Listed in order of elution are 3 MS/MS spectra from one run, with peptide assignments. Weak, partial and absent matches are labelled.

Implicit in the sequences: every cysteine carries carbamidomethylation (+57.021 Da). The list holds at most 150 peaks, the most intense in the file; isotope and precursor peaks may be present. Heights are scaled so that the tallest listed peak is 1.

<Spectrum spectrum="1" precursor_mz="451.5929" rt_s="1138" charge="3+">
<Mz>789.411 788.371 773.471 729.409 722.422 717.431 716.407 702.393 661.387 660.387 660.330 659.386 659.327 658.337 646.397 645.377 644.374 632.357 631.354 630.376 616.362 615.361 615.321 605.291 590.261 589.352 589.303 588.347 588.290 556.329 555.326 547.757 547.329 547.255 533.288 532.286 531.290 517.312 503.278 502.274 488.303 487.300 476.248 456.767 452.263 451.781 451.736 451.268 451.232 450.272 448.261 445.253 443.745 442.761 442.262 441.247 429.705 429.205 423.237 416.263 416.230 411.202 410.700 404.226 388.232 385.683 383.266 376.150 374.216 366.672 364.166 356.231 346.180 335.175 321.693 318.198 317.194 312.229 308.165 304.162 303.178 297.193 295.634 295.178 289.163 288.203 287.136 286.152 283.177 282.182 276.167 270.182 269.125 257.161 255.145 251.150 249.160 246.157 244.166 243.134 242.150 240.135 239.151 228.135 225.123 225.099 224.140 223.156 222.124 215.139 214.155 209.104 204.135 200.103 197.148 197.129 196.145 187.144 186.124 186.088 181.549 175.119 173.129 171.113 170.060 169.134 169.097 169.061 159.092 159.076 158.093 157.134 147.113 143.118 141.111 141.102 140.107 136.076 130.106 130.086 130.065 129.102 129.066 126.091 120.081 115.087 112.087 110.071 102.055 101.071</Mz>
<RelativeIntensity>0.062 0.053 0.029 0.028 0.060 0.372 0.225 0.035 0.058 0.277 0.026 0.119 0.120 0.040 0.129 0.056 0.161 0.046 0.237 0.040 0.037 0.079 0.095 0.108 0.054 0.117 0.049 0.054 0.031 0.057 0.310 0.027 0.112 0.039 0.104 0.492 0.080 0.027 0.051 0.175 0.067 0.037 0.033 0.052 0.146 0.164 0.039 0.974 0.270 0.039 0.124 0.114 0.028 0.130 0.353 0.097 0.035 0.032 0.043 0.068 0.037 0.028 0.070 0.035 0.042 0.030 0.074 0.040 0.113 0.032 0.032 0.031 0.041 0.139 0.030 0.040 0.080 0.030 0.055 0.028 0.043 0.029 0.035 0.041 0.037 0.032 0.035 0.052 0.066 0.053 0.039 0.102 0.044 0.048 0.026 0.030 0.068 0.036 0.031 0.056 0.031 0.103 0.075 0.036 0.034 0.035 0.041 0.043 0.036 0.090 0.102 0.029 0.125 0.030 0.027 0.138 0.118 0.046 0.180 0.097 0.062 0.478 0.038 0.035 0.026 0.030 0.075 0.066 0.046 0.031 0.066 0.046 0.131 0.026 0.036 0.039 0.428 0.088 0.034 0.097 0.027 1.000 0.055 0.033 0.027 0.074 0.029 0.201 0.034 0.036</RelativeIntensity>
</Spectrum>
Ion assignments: 175.119 is y1, 303.178 is y2, 374.216 is y3, 445.253 is y4, 532.286 is y5, 631.354 is y6, 456.767 is y8^2, 441.247 is b5, 722.422 is b7, 158.093 is y1-17, 286.152 is y2-17, 255.145 is b3-18, 423.237 is b5-18, 101.071 is imm(Q), 112.087 is imm(R-17), 533.288 is y5 iso1, 632.357 is y6 iso1
Putative IDs:
  GSKPAPK(+56.03)VSAAQR: 90%

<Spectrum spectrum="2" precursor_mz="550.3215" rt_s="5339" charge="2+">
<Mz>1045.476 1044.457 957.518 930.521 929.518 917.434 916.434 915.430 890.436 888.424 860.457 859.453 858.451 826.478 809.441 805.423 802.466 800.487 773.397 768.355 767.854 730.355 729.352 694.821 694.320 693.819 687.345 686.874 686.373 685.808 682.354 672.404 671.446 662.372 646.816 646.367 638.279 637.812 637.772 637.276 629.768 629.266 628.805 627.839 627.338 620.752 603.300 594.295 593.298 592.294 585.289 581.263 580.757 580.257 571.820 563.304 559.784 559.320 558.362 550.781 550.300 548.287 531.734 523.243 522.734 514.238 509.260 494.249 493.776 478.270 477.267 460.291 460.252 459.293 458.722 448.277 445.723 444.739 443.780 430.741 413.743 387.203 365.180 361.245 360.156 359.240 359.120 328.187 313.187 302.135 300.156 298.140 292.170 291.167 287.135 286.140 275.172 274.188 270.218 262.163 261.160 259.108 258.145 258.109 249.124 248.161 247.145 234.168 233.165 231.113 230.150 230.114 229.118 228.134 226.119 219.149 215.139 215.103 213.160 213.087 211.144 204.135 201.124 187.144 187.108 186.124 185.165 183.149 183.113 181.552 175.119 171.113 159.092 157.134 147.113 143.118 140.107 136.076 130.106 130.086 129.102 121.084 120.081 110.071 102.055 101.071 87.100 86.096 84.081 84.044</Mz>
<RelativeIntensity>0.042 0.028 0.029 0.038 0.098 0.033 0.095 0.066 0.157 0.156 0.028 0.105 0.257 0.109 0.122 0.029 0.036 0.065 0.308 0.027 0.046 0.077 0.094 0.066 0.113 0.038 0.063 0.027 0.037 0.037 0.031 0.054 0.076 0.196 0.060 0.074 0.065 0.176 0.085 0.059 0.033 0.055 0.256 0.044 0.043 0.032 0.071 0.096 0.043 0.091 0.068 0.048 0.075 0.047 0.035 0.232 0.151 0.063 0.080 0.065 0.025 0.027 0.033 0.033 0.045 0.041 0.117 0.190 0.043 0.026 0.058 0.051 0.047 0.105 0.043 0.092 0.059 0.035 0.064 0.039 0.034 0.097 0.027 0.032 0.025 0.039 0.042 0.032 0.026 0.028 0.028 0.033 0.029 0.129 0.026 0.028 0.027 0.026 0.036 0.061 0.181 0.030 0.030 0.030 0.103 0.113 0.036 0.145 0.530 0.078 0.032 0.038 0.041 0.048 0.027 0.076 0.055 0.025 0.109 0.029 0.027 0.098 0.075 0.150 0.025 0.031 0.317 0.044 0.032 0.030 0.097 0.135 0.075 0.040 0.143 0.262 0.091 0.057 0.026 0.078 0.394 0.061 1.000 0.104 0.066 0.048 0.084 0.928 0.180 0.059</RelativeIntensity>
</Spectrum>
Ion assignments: 147.113 is y1, 275.172 is y2, 459.293 is y3, 558.362 is y4, 671.446 is y5, 800.487 is y6, 171.113 is b2, 300.156 is b3, 477.267 is b8^2, 129.102 is y1-18, 130.086 is y1-17, 258.145 is y2-17, 143.118 is a2, 84.044 is imm(E-18), 84.081 is imm(K-17), 86.096 is imm(L/I), 101.071 is imm(Q), 102.055 is imm(E), 87.100 is imm(L/I) iso1, 130.106 is y1-18 iso1
Putative IDs:
  GLEELVK(+56.03)QK: 75%

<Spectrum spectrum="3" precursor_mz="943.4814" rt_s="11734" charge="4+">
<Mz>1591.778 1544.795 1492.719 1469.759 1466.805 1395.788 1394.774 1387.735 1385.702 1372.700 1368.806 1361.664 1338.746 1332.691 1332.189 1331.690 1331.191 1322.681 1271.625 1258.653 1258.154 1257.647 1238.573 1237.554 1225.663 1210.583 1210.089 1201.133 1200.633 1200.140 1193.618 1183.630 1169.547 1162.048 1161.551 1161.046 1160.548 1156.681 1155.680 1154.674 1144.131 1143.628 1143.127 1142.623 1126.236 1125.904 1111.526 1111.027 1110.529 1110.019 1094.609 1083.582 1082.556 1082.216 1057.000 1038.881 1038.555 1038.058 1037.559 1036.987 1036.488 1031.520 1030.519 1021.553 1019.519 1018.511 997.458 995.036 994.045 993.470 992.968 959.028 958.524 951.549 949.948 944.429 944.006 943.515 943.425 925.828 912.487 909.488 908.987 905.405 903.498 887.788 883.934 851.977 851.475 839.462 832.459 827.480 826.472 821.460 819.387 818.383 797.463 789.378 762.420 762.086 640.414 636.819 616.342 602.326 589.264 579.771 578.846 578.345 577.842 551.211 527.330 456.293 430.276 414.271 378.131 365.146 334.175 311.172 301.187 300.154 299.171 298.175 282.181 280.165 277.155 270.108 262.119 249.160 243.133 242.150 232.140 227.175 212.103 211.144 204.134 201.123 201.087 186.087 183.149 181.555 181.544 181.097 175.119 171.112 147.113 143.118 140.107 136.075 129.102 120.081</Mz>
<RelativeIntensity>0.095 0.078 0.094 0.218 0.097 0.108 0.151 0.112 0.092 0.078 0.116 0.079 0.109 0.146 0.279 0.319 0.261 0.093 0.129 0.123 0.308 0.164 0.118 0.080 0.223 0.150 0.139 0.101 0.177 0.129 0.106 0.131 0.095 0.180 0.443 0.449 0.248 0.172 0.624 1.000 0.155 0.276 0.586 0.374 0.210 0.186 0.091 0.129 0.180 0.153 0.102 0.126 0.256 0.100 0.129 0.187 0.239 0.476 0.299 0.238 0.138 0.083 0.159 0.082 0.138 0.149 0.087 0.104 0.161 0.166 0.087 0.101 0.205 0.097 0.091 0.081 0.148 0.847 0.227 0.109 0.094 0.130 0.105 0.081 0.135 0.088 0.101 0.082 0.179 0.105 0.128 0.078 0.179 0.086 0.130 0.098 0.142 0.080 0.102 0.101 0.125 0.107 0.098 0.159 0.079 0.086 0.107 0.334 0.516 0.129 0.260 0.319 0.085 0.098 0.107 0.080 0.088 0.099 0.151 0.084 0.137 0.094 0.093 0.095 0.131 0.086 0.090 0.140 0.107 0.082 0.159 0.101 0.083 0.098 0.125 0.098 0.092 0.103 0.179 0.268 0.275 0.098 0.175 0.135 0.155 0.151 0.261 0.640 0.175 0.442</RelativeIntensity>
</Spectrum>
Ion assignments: 147.113 is y1, 301.187 is y3, 414.271 is y4, 903.498 is y8, 1394.774 is y12, 851.475 is y15^2, 908.987 is y16^2, 958.524 is y17^2, 994.045 is y18^2, 1037.559 is y19^2, 1142.623 is y21^2, 762.086 is y21^3, 1200.140 is y22^2, 1257.647 is y23^2, 1331.191 is y24^2, 887.788 is y24^3, 1387.735 is y25^2, 171.112 is b2, 334.175 is b3, 997.458 is b9, 129.102 is y1-18, 1322.681 is y24-17^2, 589.264 is b6-17, 143.118 is a2, 280.165 is PLS-18 internal, 298.175 is PLS internal, 300.154 is ADI internal, 365.146 is YSN internal, 378.131 is FDD internal, 120.081 is imm(F), 136.075 is imm(Y), 762.420 is y21^3 iso1, 851.977 is y15^2 iso1, 909.488 is y16^2 iso1, 959.028 is y17^2 iso1, 1038.058 is y19^2 iso1, 1038.555 is y19^2 iso2, 1143.127 is y21^2 iso1, 1143.628 is y21^2 iso2, 1144.131 is y21^2 iso3, 1200.633 is y22^2 iso1, 1201.133 is y22^2 iso2, 1258.154 is y23^2 iso1, 1258.653 is y23^2 iso2, 1331.690 is y24^2 iso1, 1332.189 is y24^2 iso2, 1332.691 is y24^2 iso3, 1395.788 is y12 iso1
Putative IDs:
  AVYSNADIYLFDDPLSAVDAHVGK(+56.03)HIFENVIGPK: 65%

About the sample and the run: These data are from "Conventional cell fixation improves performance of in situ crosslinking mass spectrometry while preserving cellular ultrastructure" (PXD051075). The study's record names Escherichia coli and Homo sapiens. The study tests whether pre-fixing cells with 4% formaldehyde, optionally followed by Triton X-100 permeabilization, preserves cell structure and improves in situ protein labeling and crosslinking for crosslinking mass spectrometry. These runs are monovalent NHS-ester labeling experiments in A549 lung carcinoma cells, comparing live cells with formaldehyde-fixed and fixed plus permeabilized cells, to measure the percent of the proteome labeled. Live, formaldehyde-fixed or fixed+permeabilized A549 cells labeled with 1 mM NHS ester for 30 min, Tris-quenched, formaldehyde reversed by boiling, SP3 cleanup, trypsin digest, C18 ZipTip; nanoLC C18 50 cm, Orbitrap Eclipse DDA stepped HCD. The digest was prepared with trypsin. Fragmentation by HCD; spectra measured on Orbitrap Eclipse.